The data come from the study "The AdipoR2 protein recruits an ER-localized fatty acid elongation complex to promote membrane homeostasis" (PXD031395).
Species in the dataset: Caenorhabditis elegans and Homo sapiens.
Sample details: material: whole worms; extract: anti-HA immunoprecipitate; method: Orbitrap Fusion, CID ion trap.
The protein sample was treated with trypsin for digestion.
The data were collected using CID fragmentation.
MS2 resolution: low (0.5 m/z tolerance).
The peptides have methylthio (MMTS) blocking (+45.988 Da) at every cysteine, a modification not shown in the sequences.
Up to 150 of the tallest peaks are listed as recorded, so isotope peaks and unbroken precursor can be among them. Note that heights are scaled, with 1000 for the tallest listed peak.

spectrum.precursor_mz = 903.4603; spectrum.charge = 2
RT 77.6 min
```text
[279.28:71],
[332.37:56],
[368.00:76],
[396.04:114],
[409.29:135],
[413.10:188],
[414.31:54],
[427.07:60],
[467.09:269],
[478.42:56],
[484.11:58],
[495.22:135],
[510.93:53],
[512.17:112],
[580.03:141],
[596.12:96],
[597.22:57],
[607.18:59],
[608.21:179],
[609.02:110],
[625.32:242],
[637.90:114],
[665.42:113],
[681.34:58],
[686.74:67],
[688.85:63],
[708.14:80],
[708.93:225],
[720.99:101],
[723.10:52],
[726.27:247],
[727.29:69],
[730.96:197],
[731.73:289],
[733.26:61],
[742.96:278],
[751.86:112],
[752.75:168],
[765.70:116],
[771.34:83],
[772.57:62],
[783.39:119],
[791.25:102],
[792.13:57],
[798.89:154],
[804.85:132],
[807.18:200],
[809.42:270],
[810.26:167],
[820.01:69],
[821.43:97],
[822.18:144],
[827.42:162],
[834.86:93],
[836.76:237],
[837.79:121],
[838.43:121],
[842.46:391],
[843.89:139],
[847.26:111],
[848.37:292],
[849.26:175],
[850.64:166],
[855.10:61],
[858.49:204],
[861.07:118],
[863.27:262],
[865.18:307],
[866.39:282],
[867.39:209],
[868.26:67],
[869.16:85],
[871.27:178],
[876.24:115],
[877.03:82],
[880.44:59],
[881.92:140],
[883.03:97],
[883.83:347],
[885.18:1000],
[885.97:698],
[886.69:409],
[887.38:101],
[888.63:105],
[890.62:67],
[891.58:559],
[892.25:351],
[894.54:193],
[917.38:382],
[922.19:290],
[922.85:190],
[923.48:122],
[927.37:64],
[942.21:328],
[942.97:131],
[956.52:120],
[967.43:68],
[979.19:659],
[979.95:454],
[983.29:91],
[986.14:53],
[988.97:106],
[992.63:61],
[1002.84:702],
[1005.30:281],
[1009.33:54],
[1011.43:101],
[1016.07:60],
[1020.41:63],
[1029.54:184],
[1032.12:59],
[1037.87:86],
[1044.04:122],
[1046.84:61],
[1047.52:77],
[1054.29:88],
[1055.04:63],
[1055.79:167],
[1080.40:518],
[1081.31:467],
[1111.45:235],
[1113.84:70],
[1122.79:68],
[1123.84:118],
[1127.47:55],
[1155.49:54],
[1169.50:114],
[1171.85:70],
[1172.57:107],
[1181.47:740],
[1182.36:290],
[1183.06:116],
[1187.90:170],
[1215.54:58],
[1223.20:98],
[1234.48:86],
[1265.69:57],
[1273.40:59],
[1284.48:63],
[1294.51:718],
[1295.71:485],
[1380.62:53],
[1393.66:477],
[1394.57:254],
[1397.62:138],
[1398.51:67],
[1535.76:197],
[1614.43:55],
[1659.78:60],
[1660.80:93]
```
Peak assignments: {"865.18": "y7", "922.19": "y8", "979.19": "y9", "1080.40": "y10", "1181.47": "y11", "1294.51": "y12", "1393.66": "y13", "413.10": "b5", "512.17": "b6", "625.32": "b7", "726.27": "b8", "827.42": "b9", "1054.29": "b12", "1169.50": "b13", "1284.48": "b14", "1397.62": "b15", "847.26": "y7-H2O", "848.37": "y7-NH3", "396.04": "b5-NH3", "495.22": "b6-NH3", "607.18": "b7-H2O", "608.21": "b7-NH3", "809.42": "b9-H2O", "923.48": "b11-H2O", "1380.62": "b15-NH3", "484.11": "a6", "894.54": "p-H2O^2", "727.29": "b8 M+1", "810.26": "b9-H2O M+1", "849.26": "y7-NH3 M+1", "1182.36": "y11 M+1", "1295.71": "y12 M+1", "1394.57": "y13 M+1", "1398.51": "b15 M+1"}
ID: AGANVVLTTGGIDDLCLK - 99%
Formula: C76H132N20O26S2
Monoisotopic mass: 1804.9063 Da
Matched intensity: 31%
Cleavages seen: 11 of 17
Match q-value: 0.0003
Measured neutral mass: 1804.906 Da